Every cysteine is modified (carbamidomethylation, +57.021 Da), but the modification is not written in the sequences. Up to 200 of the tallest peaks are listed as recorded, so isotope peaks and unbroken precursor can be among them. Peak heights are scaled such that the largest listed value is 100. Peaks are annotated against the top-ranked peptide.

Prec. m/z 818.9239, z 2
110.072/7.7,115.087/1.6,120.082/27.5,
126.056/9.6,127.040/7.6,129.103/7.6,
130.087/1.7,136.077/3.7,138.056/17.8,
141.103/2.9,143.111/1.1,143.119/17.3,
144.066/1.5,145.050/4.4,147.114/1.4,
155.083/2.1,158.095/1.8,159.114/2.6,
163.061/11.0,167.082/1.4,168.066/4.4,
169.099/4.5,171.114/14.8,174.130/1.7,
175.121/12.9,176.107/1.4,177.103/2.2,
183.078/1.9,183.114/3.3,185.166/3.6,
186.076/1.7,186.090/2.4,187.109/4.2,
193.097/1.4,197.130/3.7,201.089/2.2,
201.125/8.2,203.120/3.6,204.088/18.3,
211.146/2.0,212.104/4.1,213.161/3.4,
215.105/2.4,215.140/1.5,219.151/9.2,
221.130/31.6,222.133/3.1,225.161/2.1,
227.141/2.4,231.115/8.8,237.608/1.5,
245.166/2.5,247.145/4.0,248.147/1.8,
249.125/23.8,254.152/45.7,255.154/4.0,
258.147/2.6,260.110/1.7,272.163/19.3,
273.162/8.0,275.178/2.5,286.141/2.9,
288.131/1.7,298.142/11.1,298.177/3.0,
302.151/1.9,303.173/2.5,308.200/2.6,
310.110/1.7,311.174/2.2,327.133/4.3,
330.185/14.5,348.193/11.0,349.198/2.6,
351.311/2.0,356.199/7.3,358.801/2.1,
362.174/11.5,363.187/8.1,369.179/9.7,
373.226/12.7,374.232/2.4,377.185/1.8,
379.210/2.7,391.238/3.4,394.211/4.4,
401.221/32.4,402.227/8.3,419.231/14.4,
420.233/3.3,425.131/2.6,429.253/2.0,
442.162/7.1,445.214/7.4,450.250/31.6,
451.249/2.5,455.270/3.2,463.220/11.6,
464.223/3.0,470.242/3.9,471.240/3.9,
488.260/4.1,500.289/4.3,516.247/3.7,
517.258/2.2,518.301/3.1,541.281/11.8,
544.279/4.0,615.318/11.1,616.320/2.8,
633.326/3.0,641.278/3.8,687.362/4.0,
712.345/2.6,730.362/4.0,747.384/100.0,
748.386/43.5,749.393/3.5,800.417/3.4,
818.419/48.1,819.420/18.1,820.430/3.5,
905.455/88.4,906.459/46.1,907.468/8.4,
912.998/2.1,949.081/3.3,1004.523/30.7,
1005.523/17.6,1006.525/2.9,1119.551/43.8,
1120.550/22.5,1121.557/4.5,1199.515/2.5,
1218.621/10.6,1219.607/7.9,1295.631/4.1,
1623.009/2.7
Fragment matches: [(175.121, "y1 +R"), (379.210, "y3 +GF"), (450.250, "y4 +A"), (747.384, "y7 +PAE"), (905.455, "y9 +SA"), (1004.523, "y10 +V"), (1119.551, "y11 +D"), (1218.621, "y12 +V"), (171.114, "b2 +AV"), (272.163, "b3 +T"), (419.231, "b4 +F"), (518.301, "b5 +V"), (633.326, "b6 +D"), (158.095, "y1-17"), (730.362, "y7-17"), (800.417, "y8-18"), (254.152, "b3-18"), (401.221, "b4-18"), (500.289, "b5-18"), (615.318, "b6-18"), (143.119, "a2"), (391.238, "a4"), (141.103, "int. AP-28"), (159.114, "int. VS-28"), (169.099, "int. AP"), (183.078, "int. AE-18"), (183.114, "int. VT-18"), (187.109, "int. VS"), (201.089, "int. AE"), (201.125, "int. VT"), (215.105, "int. VD"), (219.151, "int. FV-28"), (221.130, "int. TF-28"), (231.115, "int. TF-18"), (247.145, "int. FV"), (249.125, "int. TF"), (258.147, "int. VSA"), (298.142, "int. PAE"), (330.185, "int. VTF-18"), (348.193, "int. VTF"), (362.174, "int. FVD"), (369.179, "int. APAE"), (463.220, "int. TFVD"), (120.082, "immonium F"), (222.133, "int. TF-28 13C"), (255.154, "b3-18 13C"), (349.198, "int. VTF 13C"), (402.227, "b4-18 13C"), (420.233, "b4 13C"), (464.223, "int. TFVD 13C"), (616.320, "b6-18 13C"), (748.386, "y7 13C"), (749.393, "y7 13C2"), (906.459, "y9 13C"), (907.468, "y9 13C2"), (1005.523, "y10 13C"), (1006.525, "y10 13C2"), (1120.550, "y11 13C"), (1121.557, "y11 13C2")]
Rank 1: AVTFVDVSAPAEAGFR
Match confidence: confident, 99%
Molecular formula: C74H113N19O23 | Intensity explained: 70% | Bond coverage: 10 of 15 | Taxon: Homo sapiens | Order not shown by the fragments: A1-V2, S8-A9, P10-E12, G14-F15

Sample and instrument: Sample organism: Homo sapiens. Fragmentation technique: HCD.